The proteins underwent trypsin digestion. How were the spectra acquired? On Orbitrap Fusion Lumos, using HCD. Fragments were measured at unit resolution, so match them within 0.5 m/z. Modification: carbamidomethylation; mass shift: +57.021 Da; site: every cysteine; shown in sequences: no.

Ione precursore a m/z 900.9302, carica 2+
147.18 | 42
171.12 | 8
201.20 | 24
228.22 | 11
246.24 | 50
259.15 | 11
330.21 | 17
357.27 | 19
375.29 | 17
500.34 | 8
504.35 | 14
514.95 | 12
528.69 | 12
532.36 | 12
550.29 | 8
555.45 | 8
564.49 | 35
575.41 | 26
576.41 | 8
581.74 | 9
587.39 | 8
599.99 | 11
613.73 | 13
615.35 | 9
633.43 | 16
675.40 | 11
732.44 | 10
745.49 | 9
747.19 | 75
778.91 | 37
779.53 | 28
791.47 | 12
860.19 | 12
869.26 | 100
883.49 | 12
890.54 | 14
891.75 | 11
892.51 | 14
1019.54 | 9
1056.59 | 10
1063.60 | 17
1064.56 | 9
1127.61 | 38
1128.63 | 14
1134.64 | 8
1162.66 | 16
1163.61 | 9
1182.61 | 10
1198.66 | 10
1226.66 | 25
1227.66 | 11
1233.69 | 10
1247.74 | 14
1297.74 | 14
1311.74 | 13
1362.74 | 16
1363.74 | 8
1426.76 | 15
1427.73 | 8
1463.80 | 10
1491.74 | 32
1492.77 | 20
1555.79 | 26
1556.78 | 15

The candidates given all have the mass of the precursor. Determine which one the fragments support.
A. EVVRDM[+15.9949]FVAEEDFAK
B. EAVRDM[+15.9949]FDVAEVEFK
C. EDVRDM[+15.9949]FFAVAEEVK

Candidate C, EDVRDM[+15.9949]FFAVAEEVK.

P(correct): 99%
Peak assignments:
147.18	y1
246.24	y2
375.29	y3
504.35	y4
575.41	y5
745.49	y7
500.34	b4
615.35	b5
1056.59	b8
1127.61	b9
564.49	b9++
1226.66	b10
1297.74	b11
1426.76	b12
1555.79	b13
228.22	y2-H2O
357.27	y3-H2O
587.39	a5
1198.66	a10
576.41	y5 13C
1128.63	b9 13C
1227.66	b10 13C
1427.73	b12 13C